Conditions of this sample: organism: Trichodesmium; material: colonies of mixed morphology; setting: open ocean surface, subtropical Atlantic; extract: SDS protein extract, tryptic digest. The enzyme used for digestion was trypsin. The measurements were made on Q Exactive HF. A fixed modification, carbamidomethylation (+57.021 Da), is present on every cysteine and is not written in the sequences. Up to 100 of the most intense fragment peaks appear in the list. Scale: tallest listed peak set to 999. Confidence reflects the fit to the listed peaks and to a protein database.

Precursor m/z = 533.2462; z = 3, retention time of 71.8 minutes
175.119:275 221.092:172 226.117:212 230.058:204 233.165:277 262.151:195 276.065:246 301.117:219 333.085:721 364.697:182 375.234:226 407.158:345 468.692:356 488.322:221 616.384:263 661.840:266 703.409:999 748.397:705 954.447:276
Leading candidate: CDGMTSDKSQLLSR
Match confidence: very strong, 99%
Modifications: only the fixed ones
Molecular formula: C62H108N20O25S2
Explained intensity: 54%
Bonds covered: 8 of 13
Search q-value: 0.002
Precursor neutral mass: 1596.717 Da
Marked peaks:
175.119 → y1
262.151 → y2
375.234 → y3
488.322 → y4
616.384 → y5
703.409 → y6
661.840 → y12^2
276.065 → b2
333.085 → b3